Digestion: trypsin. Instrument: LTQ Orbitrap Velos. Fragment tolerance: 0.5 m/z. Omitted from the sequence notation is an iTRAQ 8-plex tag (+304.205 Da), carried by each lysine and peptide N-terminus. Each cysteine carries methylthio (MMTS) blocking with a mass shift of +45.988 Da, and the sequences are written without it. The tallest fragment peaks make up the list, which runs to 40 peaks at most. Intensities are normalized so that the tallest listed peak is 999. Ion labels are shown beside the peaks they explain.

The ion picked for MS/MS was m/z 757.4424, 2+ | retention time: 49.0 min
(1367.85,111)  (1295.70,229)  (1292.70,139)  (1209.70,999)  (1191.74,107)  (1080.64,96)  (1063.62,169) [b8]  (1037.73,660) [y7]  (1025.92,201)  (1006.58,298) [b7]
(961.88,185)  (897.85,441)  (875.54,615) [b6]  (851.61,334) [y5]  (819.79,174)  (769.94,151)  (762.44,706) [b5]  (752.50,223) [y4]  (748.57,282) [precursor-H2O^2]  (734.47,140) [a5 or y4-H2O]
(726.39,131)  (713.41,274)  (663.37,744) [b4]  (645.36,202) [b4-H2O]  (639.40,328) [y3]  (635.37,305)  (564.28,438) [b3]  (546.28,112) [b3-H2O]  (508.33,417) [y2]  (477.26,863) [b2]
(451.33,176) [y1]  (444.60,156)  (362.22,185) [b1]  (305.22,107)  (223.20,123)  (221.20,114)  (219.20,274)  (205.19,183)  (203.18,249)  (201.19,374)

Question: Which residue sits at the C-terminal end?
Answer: Lysine, i.e. K.

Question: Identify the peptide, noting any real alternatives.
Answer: GDSVVLMGK (near certain)

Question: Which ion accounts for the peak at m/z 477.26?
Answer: Identity of m/z 477.26: b2 - the first 2 residues (GD), charge 1+.

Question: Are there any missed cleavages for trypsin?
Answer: The peptide contains none.

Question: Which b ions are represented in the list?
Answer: b1, b2, b3, b4, b5, b6, b7 and b8.